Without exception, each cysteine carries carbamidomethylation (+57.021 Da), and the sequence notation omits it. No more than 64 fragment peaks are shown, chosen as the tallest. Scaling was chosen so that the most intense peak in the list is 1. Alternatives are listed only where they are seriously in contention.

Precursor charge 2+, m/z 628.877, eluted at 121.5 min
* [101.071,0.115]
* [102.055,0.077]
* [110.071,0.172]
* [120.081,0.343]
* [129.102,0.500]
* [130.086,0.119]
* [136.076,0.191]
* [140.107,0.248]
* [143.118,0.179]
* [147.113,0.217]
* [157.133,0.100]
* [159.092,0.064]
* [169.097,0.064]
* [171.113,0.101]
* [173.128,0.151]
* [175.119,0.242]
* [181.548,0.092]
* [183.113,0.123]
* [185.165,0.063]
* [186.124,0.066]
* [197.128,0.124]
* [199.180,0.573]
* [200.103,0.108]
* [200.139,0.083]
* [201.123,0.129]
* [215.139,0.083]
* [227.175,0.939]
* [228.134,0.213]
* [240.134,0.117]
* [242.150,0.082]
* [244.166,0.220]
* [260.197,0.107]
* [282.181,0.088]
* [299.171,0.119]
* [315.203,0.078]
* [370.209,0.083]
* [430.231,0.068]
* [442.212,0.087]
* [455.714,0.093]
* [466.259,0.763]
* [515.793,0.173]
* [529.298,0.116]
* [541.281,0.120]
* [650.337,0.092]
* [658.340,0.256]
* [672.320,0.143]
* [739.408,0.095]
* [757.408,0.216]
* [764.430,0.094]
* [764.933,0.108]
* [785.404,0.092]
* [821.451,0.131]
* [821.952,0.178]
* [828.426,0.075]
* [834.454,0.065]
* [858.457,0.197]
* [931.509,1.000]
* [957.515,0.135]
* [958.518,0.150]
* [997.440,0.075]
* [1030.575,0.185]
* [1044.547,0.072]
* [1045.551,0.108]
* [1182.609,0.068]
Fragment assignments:
147.113: y1
260.197: y2
650.337: y5
834.454: y6
931.509: y7
466.259: y7++
1030.575: y8
515.793: y8++
227.175: b2
129.102: y1-H2O
130.086: y1-NH3
199.180: a2
442.212: PK[+56.0262]C internal
541.281: VPK[+56.0262]C internal
672.320: PK[+56.0262]CVM internal
785.404: PK[+56.0262]CVML internal
Best candidate: LLVPK[+56.0262]CVMLK
Reliability: high, 90%
PTMs: propionylation on K5; Elemental formula: C58H105N13O13S2; Theoretical neutral mass: 1255.7396 Da; Intensity explained: 46%; Bonds covered: 6 of 9; Protein: Regulator of chromosome condensation (RCC1, P18754); Organism: Homo sapiens; Measured neutral mass: 1255.739 Da; Order not fixed by the main ion series: C6-M8

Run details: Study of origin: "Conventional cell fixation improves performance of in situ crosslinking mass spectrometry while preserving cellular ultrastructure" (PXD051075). Organisms in this study: Escherichia coli and Homo sapiens. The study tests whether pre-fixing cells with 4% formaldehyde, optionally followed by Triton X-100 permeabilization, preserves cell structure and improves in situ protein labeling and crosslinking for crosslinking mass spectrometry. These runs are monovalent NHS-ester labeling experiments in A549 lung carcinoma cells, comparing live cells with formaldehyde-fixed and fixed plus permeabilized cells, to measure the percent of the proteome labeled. The protein sample was treated with trypsin for digestion. Fragmentation: HCD; instrument: Orbitrap Eclipse.